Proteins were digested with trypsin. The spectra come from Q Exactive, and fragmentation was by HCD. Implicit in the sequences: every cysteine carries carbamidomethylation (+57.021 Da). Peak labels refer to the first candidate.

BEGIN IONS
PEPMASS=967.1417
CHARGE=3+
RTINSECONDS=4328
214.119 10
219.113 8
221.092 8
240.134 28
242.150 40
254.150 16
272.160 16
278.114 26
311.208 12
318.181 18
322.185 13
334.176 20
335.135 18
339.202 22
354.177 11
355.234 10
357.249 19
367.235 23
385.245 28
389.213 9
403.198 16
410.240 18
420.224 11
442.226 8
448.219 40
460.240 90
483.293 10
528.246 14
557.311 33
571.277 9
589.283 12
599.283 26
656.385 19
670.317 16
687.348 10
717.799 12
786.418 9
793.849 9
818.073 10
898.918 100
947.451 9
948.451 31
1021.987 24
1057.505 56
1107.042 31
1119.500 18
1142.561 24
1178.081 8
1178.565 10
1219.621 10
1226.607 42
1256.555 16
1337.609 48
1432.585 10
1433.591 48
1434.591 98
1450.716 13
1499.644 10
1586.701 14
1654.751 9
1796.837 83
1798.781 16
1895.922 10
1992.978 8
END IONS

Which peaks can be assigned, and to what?
219.113 is internal-AF | 221.092 is internal-GY | 240.134 is internal-PAA | 242.150 is internal-AAV | 278.114 is internal-YN | 318.181 is internal-VAF | 334.176 is b(3) | 335.135 is internal-GYN | 339.202 is internal-PAAV | 354.177 is internal-NPAA | 410.240 is internal-PAAVA | 420.224 is a(4) | 442.226 is y(4)-H2O | 448.219 is b(4) | 460.240 is y(4) | 528.246 is b(5)-NH3 | 557.311 is internal-PAAVAF | 571.277 is y(5)-H2O | 589.283 is y(5) | 599.283 is b(6)-NH3 | 670.317 is b(7)-NH3 | 687.348 is b(7) | 786.418 is b(8) | 793.849 is y(14)^2 | 898.918 is y(16)^2 | 947.451 is y(8) | 948.451 is y(17)^2 | 1021.987 is y(18)^2 | 1057.505 is y(19)^2 | 1107.042 is y(20)^2 | 1119.500 is y(10) | 1142.561 is y(21)^2 | 1178.081 is y(22)^2 | 1226.607 is y(23)^2 | 1256.555 is y(11) | 1499.644 is y(13) | 1586.701 is y(14) | 1796.837 is y(16)

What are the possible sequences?
IGYNPAAVAFVPISGWHGDNMLEPSEK (very strong, 99%)